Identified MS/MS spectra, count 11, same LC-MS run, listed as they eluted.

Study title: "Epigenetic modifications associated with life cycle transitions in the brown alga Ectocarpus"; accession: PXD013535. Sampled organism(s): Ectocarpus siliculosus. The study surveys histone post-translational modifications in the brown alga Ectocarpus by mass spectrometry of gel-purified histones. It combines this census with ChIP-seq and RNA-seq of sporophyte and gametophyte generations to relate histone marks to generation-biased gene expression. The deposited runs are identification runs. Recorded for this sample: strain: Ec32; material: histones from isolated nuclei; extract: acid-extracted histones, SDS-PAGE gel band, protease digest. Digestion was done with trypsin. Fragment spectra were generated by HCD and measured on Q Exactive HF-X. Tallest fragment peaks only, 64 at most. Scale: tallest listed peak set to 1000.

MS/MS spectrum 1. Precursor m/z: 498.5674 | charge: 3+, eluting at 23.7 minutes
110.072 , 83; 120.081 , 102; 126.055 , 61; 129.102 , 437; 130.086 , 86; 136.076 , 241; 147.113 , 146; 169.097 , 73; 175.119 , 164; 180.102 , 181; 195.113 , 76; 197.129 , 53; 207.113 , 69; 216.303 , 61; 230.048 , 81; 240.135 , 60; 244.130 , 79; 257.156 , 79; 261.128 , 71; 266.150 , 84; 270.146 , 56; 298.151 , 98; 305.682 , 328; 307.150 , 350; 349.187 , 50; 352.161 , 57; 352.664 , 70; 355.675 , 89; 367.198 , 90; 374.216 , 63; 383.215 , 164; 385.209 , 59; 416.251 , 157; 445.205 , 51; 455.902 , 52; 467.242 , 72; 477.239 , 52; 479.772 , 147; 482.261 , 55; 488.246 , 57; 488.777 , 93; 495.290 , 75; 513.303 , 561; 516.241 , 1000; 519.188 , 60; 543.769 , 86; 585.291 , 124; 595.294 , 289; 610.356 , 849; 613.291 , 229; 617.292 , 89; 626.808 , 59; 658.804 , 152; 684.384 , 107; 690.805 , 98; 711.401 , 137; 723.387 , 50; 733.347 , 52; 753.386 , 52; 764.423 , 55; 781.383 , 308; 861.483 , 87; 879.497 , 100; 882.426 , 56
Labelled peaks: 110.07 imm. H | 120.08 imm. F | 175.12 y1 | 197.13 b2-CH4SO | 261.13 b2 | 298.15 y5^2 | 383.22 y3 | 543.77 y9^2 | 585.29 y10-CH4SO^2 | 595.29 y5 | 617.29 y10^2 | 658.80 y11-CH4SO^2 | 690.81 y11^2 | 723.39 y6
Call: IM[+15.9949]M[+15.9949]SFEKPDHAR [90%]
Probably mixed in: KDSGGAPPATPPPATK, charge 3, m/z 497.93; its peaks: 147.11 y1 | 244.13 b2 | 416.25 y4 | 445.21 b5 | 513.30 y5 | 516.24 b6 | 610.36 y6 | 613.29 b7 | 711.40 y7 | 781.38 b9 | 879.50 y9 | 882.43 b10

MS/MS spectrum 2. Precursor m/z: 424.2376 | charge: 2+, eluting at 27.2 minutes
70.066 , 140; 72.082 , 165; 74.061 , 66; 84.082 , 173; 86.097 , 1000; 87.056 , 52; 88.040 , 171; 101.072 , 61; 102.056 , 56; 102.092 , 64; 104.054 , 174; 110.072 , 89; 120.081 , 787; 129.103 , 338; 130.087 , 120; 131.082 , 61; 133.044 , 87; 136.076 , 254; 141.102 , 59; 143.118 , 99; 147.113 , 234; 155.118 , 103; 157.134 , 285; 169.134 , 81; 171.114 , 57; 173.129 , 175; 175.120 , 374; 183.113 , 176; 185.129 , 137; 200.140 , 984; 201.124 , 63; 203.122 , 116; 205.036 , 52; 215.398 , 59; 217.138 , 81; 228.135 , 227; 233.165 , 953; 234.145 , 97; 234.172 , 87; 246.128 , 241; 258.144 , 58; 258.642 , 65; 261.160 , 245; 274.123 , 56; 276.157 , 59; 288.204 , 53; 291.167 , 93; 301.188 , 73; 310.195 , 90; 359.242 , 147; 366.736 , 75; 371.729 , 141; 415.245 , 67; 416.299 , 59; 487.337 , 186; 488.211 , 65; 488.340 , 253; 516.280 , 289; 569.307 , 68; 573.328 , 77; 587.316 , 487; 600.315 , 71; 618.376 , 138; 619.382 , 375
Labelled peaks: 70.07 imm. P | 84.08 imm. K-NH3 | 86.10 imm. L/I | 101.07 imm. Q | 120.08 imm. F | 129.10 y1-H2O | 130.09 y1-NH3 | 147.11 y1 | 233.17 a2 | 234.15 y2 | 258.64 y5^2 | 261.16 b2 | 291.17 y3 | 516.28 y5 | 569.31 y6-H2O | 587.32 y6
Call: FIAPQGSK [99%]

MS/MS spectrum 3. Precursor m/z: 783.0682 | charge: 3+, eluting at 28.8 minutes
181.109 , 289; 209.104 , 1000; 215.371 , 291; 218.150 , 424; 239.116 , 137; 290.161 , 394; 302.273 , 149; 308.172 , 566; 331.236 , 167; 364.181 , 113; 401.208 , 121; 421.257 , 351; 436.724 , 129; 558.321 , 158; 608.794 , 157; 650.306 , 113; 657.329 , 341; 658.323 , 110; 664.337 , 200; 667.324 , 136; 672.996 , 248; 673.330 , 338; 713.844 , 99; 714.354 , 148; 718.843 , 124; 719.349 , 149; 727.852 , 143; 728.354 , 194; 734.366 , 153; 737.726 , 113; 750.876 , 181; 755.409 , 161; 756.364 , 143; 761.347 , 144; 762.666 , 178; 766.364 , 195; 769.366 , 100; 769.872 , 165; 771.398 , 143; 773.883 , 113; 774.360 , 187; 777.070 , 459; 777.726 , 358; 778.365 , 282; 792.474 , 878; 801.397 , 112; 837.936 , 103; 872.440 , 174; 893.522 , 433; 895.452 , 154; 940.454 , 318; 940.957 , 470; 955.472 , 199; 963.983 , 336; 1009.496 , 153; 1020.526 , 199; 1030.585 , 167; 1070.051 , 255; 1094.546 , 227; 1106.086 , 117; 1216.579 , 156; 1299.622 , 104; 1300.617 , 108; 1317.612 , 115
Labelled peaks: 181.11 a2 | 209.10 b2 | 218.15 y2 | 239.12 internal TH | 290.16 b3-H2O | 308.17 b3 | 331.24 y3 | 401.21 b7^2 | 421.26 b4 | 436.72 b8^2 | 558.32 b5 | 608.79 b11^2 | 650.31 b12-H2O^2 | 673.33 b6 | 718.84 b13-H2O^2 | 719.35 b13-H2O^2 13C | 727.85 b13^2 | 728.35 b13^2 13C | 769.37 b14-H2O^2 | 769.87 b14-H2O^2 13C | 777.07 parent-H2O^3 | 778.37 b14^2 | 792.47 y7 | 801.40 b7 | 837.94 y15^2 | 872.44 b8 | 893.52 y8 | 895.45 y16^2 | 940.45 b17^2 | 940.96 b17^2 13C | 955.47 b9-H2O | 963.98 y17^2 | 1020.53 y18^2 | 1030.59 y9 | 1070.05 y19^2 | 1216.58 b11 | 1299.62 b12-H2O | 1300.62 b12-NH3 | 1317.61 b12
Call: HAVLHDQATNETHTPLNHLAK [99%]

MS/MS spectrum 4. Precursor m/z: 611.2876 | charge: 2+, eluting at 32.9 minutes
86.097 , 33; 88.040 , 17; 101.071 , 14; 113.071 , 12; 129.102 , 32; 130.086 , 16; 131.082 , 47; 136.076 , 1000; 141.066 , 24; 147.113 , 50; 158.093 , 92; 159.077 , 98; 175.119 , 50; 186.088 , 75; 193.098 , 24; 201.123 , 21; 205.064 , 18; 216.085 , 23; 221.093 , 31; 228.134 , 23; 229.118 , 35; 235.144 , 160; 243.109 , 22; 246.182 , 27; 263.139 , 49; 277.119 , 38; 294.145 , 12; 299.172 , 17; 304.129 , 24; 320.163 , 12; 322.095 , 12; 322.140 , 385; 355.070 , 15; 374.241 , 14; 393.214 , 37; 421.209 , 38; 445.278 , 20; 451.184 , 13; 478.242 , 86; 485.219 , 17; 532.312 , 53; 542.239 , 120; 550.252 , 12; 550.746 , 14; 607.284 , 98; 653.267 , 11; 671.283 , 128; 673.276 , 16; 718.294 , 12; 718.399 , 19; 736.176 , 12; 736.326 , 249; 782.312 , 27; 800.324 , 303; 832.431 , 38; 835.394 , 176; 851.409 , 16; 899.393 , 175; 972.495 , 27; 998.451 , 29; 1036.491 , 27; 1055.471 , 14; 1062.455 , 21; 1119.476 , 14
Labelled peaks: 101.07 imm. Q | 129.10 y1-H2O | 130.09 y1-NH3 | 147.11 y1 | 158.09 a2 | 186.09 b2 | 243.11 b3 | 246.18 y2 | 374.24 y3 | 445.28 y4 | 532.31 y5 | 832.43 y7 | 972.50 y9-CH4SO | 1036.49 y9
Call: NAGM[+15.9949]NWSAQVK [90%]
Probably mixed in: TGYVEEGYM[+15.9949]R, charge 2, m/z 610.77; its peaks: 159.08 b2 | 175.12 y1 | 322.14 b3 | 421.21 b4 | 485.22 y3 | 542.24 y4 | 550.25 b5 | 671.28 y5 | 800.32 y6 | 899.39 y7 | 1062.46 y8 | 1119.48 y9

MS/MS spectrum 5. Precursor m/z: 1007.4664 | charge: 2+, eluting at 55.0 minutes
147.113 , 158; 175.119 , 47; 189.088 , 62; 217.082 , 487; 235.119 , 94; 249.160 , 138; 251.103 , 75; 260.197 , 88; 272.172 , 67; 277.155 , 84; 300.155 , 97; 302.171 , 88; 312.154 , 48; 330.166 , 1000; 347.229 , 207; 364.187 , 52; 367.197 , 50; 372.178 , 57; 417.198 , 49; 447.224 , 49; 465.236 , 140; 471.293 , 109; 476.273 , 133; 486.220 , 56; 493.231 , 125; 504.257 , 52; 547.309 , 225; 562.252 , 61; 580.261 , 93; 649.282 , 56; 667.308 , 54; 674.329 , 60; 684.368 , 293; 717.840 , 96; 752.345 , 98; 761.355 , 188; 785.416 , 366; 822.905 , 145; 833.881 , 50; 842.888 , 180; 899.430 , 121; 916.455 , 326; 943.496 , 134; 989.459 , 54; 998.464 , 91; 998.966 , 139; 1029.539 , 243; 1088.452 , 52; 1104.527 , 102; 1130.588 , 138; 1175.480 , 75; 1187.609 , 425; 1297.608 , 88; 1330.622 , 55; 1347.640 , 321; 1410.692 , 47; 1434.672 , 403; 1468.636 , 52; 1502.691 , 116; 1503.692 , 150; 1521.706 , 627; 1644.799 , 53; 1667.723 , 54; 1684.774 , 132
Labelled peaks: 147.11 y1 | 189.09 a2 | 217.08 b2 | 249.16 internal LY-CO | 251.10 internal YS | 260.20 y2 | 277.16 internal LY | 302.17 a3 | 312.15 b3-H2O | 330.17 b3 | 347.23 y3 | 364.19 internal LYS | 447.22 internal TLMT | 465.24 a4 | 476.27 y4 | 493.23 b4 | 547.31 y5 | 562.25 b5-H2O | 580.26 b5 | 649.28 b6-H2O | 674.33 y12^2 | 684.37 y6 | 717.84 y13^2 | 752.35 y14-H2O^2 | 761.36 y14^2 | 785.42 y7 | 833.88 y15-H2O^2 | 842.89 y15^2 | 899.43 y16^2 | 916.46 y8 | 998.46 parent-H2O^2 | 998.97 parent-H2O^2 13C | 1029.54 y9 | 1130.59 y10 | 1187.61 y11 | 1330.62 y12-NH3 | 1347.64 y12 | 1434.67 y13 | 1503.69 y14-H2O | 1521.71 y14 | 1684.77 y15
Call: TDLYSSC[+57.0215]GTLMTHAESIK [99%]

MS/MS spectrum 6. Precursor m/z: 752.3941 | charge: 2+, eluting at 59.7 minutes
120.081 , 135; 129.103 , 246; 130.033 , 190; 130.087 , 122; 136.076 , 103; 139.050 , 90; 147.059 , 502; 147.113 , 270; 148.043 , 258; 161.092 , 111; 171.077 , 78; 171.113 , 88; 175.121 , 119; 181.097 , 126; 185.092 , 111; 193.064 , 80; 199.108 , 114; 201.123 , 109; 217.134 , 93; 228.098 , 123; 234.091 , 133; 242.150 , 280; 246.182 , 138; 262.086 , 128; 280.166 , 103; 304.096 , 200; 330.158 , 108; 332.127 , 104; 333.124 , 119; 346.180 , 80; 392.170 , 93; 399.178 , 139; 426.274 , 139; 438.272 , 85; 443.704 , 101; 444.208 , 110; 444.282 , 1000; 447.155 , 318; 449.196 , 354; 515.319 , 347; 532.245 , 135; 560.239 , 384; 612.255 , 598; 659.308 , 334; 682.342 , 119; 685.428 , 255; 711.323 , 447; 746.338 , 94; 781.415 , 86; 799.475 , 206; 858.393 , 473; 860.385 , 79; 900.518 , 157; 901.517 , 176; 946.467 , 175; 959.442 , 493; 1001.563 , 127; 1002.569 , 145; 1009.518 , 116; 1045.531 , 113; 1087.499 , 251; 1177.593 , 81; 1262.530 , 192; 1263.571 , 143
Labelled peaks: 120.08 imm. F | 129.10 y1-H2O | 130.09 y1-NH3 | 147.11 y1 | 217.13 a2 | 346.18 b3 | 946.47 y9 | 1045.53 y10
Call: FPTLVNAGDNLQSK [90%]

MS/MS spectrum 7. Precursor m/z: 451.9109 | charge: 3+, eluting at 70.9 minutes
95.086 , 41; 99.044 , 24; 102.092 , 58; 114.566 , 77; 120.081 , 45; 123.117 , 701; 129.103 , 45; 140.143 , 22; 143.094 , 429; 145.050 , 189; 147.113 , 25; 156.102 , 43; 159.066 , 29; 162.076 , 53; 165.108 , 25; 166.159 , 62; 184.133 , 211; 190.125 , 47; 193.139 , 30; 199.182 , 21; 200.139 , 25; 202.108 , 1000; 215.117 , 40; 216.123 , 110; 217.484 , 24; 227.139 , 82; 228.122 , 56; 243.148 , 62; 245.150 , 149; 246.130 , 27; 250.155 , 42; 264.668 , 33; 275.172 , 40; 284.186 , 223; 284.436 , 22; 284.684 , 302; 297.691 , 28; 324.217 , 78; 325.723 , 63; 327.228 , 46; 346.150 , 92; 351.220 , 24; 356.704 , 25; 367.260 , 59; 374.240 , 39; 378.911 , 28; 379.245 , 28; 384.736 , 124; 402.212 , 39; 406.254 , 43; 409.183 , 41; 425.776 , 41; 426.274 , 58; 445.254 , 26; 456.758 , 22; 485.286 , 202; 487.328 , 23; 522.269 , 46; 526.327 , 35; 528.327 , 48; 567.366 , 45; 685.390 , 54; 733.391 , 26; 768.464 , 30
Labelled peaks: 129.10 y1-H2O | 147.11 y1 | 200.14 y2-H2O | 275.17 y3 | 374.24 y4 | 409.18 b4 | 487.33 y5 | 522.27 b5 | 733.39 y7
Call: GHVDIVDMLVGAK [90%]

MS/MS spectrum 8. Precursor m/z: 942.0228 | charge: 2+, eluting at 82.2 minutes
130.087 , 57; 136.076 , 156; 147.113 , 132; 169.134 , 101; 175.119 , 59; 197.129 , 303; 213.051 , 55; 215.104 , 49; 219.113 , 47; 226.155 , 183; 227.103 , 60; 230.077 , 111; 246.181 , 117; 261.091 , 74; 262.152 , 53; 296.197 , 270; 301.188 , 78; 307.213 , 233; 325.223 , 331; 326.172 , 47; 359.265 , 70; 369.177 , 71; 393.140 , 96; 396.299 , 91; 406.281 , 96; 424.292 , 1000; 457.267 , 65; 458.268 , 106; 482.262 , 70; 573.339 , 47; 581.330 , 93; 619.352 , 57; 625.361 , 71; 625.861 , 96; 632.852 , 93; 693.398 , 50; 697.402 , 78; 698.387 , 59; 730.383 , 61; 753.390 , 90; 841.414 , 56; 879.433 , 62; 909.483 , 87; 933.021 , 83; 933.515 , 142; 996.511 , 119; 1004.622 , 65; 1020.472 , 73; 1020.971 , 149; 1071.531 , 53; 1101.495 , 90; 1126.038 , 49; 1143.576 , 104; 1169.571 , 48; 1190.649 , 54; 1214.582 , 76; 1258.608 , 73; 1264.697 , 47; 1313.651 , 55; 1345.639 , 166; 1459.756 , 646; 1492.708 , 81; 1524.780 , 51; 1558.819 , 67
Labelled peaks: 130.09 y1-NH3 | 147.11 y1 | 169.13 internal PV-CO | 197.13 internal PV | 215.10 internal DV | 226.16 b2 | 246.18 y2 | 261.09 internal ME | 296.20 internal PVV | 307.21 b3-H2O | 325.22 b3 | 359.27 y3 | 369.18 internal VPGD | 396.30 a4 | 406.28 b4-H2O | 424.29 b4 | 482.26 internal PGDVL | 581.33 internal PGDVLV | 619.35 y5 | 632.85 b12^2 | 693.40 b7 | 730.38 y13^2 | 879.43 y7 | 933.02 parent-H2O^2 | 933.52 parent-NH3^2 | 1004.62 b10 | 1190.65 y10 | 1264.70 b12 | 1459.76 y13 | 1524.78 b14 | 1558.82 y14
Call: KPVVPGDVLVMEMELVK [98%]
Probably mixed in: NDYFSDFSGVYSQISR, charge 2, m/z 942.92; its peaks: 175.12 y1 | 230.08 b2 | 262.15 y2 | 393.14 b3 | 753.39 y6 | 909.48 y8 | 996.51 y9 | 1143.58 y10 | 1258.61 y11 | 1345.64 y12 | 1492.71 y13

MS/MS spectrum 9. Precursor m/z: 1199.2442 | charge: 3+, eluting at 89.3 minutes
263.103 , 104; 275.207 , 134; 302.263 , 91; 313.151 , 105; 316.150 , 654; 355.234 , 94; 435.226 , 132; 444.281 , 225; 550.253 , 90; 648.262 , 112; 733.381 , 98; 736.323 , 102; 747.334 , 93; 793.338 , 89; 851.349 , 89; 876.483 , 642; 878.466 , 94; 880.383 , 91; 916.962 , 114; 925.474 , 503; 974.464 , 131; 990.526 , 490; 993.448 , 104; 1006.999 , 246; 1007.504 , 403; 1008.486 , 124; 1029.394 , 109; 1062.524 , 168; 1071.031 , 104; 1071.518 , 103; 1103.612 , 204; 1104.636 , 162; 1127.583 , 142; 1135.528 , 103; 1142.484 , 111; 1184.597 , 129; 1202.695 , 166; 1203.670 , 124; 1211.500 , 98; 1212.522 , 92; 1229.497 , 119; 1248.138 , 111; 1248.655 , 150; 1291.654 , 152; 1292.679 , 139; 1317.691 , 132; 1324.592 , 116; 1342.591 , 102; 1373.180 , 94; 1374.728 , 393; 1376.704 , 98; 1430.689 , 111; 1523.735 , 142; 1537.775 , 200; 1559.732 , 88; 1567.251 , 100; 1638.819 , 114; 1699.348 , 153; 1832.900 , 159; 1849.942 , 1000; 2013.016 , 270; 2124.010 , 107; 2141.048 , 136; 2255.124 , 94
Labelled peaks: 263.10 internal DF | 275.21 y2 | 313.15 internal PNT | 316.15 b3 | 355.23 internal LIQ | 550.25 b5 | 648.26 internal PNTYGD | 736.32 b7 | 851.35 b8 | 876.48 y7 | 916.96 y16-NH3^2 | 925.47 y16^2 | 990.53 y8 | 1007.00 y17^2 | 1007.50 y17^2 13C | 1062.52 y18-NH3^2 | 1071.03 y18^2 | 1103.61 y9 | 1127.58 y19^2 | 1202.70 y10 | 1211.50 b12-H2O | 1229.50 b12 | 1248.14 y22^2 | 1291.65 y23^2 | 1317.69 y11 | 1324.59 b13-H2O | 1342.59 b13 | 1373.18 y24^2 | 1374.73 y12 | 1430.69 y25^2 | 1523.74 y27^2 | 1537.78 y13 | 1567.25 y28^2 | 1638.82 y14 | 1832.90 y16-NH3 | 1849.94 y16 | 2013.02 y17 | 2124.01 y18-NH3 | 2141.05 y18
Call: TVDFSGEDYSGALIQYPNTYGDVINPEEFVKK [99%]

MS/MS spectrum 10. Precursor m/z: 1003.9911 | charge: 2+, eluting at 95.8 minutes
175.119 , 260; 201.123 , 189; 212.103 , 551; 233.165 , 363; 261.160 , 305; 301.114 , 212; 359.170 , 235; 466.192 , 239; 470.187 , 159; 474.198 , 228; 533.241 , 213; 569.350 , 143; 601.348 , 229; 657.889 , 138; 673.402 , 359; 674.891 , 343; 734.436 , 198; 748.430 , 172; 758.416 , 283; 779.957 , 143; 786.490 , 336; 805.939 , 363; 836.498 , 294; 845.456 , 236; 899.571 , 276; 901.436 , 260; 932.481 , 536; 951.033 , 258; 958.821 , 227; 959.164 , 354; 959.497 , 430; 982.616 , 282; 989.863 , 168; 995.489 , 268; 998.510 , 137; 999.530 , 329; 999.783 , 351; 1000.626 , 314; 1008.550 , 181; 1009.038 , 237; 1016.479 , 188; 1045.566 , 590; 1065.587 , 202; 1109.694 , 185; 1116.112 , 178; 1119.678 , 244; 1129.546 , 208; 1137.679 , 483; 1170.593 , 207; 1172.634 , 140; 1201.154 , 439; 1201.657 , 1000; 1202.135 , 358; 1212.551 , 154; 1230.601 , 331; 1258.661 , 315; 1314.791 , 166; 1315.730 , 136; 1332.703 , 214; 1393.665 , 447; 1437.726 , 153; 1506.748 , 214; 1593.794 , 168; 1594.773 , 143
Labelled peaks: 175.12 y1 | 301.11 b3 | 901.44 y7 | 1016.48 y8 | 1129.55 y9 | 1230.60 y10 | 1393.67 y11 | 1506.75 y12 | 1593.79 y13
Call: QGDLSLYTLDYFVESTR [90%]

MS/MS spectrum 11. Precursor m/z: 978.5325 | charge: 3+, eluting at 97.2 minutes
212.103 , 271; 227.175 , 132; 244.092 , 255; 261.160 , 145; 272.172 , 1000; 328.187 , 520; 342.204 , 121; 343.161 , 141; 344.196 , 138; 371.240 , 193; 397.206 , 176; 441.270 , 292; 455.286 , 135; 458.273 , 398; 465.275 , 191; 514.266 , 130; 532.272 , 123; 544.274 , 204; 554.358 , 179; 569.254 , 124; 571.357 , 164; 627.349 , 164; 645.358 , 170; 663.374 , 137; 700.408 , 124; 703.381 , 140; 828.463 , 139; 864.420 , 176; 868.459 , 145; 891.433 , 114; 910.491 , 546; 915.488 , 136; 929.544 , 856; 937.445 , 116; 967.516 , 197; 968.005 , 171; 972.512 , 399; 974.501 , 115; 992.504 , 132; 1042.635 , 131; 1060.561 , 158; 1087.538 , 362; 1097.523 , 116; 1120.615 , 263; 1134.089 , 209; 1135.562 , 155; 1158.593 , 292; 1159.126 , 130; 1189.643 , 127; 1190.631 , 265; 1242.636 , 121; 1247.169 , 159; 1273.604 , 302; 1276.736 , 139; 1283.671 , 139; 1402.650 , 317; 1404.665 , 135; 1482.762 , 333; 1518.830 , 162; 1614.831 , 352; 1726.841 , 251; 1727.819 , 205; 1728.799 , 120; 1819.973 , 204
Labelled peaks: 328.19 b3 | 342.20 internal DII | 441.27 b4 | 455.29 internal DIIL | 465.28 y8^2 | 554.36 b5 | 910.49 y17^2 | 929.54 y8 | 967.52 y18^2 | 1042.64 y9 | 1060.56 y20^2 | 1134.09 y21^2 | 1190.63 y22^2 | 1247.17 y23^2 | 1276.74 y11 | 1518.83 y14 | 1819.97 y17
Call: VDIILLM[+15.9949]SVNPGFGGQSFIPSTLDKLR [90%]
Probably mixed in: NEVPAYYPTLFAAMLEK, charge 2, m/z 978.99; its peaks: 244.09 b2 | 343.16 b3 | 1120.62 y10 | 1283.67 y11 | 1614.83 y14